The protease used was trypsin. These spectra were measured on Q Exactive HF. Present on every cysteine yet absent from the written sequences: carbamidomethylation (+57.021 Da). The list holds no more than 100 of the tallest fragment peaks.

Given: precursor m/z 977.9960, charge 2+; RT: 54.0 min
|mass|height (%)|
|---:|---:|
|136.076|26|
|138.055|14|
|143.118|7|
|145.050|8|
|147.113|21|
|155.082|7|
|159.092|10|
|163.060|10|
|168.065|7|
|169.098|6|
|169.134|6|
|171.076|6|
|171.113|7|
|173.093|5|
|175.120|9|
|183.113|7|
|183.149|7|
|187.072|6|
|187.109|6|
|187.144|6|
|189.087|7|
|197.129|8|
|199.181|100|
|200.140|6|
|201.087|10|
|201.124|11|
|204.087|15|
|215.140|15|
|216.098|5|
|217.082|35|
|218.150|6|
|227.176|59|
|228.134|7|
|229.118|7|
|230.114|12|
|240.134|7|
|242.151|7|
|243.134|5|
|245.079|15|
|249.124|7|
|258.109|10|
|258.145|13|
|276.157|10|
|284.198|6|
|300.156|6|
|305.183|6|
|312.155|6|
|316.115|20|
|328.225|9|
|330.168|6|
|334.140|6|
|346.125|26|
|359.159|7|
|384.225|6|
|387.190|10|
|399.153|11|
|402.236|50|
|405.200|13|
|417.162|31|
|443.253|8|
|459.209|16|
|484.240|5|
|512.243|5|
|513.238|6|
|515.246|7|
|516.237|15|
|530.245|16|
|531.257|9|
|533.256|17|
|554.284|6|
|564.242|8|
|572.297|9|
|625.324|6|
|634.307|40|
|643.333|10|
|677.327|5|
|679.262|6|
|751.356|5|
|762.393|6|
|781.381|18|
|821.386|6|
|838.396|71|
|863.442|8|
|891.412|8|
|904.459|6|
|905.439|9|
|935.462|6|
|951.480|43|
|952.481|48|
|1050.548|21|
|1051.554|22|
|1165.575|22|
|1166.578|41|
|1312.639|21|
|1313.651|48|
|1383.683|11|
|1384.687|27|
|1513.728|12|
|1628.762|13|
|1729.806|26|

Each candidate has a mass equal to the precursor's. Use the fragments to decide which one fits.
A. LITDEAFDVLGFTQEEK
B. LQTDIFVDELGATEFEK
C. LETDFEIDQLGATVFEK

A. b and y ions matched to peaks: 18 for A, 5 for B and 5 for C.

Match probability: 0.99
What each peak is: 147.11 y1; 199.18 a2; 227.18 b2; 258.15 y2-H2O; 276.16 y2; 312.16 internal ITD-H2O; 316.12 internal DEA; 328.23 b3; 330.17 internal ITD; 334.14 internal AFD; 346.13 internal TDE; 359.16 internal TQE; 387.19 y3-H2O; 405.20 y3; 417.16 internal TDEA; 443.25 b4; 459.21 internal ITDE; 515.25 y4-H2O; 516.24 y4-NH3; 533.26 y4; 554.28 b5-H2O; 572.30 b5; 625.32 b6-H2O; 634.31 y5; 643.33 b6; 781.38 y6; 838.40 y7; 905.44 b8; 951.48 y8; 952.48 y8 isotope; 1050.55 y9; 1051.55 y9 isotope; 1165.58 y10; 1312.64 y11; 1383.68 y12